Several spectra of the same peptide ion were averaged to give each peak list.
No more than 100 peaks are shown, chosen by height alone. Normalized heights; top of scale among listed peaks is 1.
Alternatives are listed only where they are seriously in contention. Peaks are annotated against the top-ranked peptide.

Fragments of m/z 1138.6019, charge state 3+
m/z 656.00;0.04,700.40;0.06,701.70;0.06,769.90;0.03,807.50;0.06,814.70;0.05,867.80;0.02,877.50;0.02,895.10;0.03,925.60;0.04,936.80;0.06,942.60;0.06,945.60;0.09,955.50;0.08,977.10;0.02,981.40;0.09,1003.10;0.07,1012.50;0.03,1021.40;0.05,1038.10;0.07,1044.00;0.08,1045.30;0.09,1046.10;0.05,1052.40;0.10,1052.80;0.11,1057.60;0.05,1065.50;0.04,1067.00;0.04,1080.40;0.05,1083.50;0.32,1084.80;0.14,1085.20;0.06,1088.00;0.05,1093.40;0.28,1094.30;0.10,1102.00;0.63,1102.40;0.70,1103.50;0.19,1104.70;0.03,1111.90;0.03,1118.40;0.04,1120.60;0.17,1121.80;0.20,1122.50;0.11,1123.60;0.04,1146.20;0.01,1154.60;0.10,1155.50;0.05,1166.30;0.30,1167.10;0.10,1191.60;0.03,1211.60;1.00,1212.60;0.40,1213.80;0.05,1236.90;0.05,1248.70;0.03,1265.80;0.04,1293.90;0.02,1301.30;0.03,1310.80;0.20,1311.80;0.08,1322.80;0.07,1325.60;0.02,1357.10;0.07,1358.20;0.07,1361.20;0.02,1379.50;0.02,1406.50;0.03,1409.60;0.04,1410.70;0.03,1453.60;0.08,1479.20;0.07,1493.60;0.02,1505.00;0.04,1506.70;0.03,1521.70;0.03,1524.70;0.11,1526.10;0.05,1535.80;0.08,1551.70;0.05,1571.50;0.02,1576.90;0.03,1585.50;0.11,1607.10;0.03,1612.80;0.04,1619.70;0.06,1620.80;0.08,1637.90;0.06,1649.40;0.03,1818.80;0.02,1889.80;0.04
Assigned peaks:
  942.60 y8+
  945.60 b19++
  955.50 b10+
  981.40 y18++
  1003.10 b20++
  1044.00 b21-NH3++ or b21-H2O++
  1045.30 y19++
  1052.80 b21++
  1057.60 y9+
  1065.50 b11-H2O+
  1083.50 b11+
  1093.40 b22-H2O++ or b22-NH3++
  1102.40 b22++
  1121.80 b23-H2O++
  1154.60 y10+
  1155.50 y10+ M+1
  1166.30 y22++
  1211.60 y11+
  1212.60 y11+ M+1
  1265.80 y24++
  1310.80 y12+
  1311.80 y12+ M+1
  1322.80 y25++
  1453.60 b15+
  1524.70 y14+
  1637.90 y15+
Peptide candidates:
1. KADAEAIANAQPGSEPLLIDVVGPDQINEIVAR (prob. 99%)
Modified residues: none
Calculated mass: 3412.7838 Da
Matched intensity: 55%
Bond coverage: 14 of 32
Species: Schizosaccharomyces pombe
Residues whose order the peaks leave open: K1-A8, P12-S14, P16-L18, Q26-R33

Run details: Taxon: Schizosaccharomyces pombe. Fragmentation method: CID. Fragment masses are of low resolution, good to about 0.5 m/z.